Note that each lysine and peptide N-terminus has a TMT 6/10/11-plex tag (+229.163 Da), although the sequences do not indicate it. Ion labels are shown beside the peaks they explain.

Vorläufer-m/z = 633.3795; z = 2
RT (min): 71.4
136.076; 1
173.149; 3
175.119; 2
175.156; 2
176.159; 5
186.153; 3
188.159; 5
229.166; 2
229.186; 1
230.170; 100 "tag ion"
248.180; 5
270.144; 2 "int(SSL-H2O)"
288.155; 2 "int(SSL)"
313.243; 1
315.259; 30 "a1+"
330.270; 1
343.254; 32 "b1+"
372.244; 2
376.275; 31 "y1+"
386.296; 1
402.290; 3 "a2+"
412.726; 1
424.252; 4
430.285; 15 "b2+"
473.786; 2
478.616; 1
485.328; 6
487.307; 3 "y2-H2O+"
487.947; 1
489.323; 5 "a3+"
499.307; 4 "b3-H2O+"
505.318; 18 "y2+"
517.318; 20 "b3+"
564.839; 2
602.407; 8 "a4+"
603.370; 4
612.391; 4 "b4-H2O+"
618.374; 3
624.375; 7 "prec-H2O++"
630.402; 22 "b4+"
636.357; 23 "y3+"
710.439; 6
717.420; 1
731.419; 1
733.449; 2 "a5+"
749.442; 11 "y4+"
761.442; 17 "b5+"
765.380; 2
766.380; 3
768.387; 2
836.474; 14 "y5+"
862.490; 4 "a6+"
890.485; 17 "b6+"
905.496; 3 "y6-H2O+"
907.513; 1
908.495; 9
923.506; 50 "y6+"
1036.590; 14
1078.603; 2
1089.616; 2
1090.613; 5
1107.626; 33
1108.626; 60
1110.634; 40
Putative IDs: {"ISSLMEK": "confident"}
Modifications: only the fixed ones; Calculated monoisotopic mass: 1264.7467 Da; Precursor mass error: -1.7 ppm; Bonds covered: 6 of 6; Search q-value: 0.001; Neutral mass: 1264.744 Da; Stretches of unproven order: none

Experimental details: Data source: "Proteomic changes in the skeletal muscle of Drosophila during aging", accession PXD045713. Derived from Drosophila melanogaster. Thoraces (50 per sample) homogenised in 8 M urea, LysC/trypsin digestion, TMT 10-plex labelling, pooled, basic pH reverse-phase fractionation, acidic pH C18 nanoLC-MS/MS on Orbitrap Fusion, data-dependent HCD. Conditions of this sample: run type: fraction series; strain: w1118; material: thorax (skeletal muscle), male; mixed conditions: age 1 week and 8 weeks; fraction: 5. Enzyme: trypsin. Recorded with HCD fragmentation (instrument: Orbitrap Fusion).